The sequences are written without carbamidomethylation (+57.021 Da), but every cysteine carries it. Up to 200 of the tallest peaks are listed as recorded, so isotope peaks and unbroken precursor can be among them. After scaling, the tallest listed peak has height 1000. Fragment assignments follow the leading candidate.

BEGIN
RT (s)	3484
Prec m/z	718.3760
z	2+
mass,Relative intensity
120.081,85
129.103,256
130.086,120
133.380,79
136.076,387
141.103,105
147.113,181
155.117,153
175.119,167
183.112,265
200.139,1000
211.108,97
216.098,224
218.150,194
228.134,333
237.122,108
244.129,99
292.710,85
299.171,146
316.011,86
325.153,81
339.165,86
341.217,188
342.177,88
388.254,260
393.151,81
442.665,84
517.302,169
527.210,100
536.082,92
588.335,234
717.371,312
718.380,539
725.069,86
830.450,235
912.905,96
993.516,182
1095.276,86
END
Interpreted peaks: y1 at 147.113; y2 at 218.150; y4 at 388.254; y5 at 517.302; y6 at 588.335; y8 at 830.450; y9 at 993.516; b2 at 228.134; b3 at 342.177; y1-H2O at 129.103; y1-NH3 at 130.086; b2-NH3 at 211.108; b3-NH3 at 325.153; a2 at 200.139; int(NT) at 216.098; imm Y at 136.076
Plausible peptides:
- NLNTYIEAEGLAK [0.99]
Modified residues: none | Molecular formula: C63H102N16O22 | Calculated mass: 1434.7355 Da | Share of listed intensity explained: 56% | Bond coverage: 9 of 12 | Precursor neutral mass: 1434.737 Da | Stretches of unproven order: N1-L2, I6-E7, G10-L11

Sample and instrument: Protein digestion was performed with trypsin. The instrument in this experiment was Q Exactive; ions were fragmented by HCD.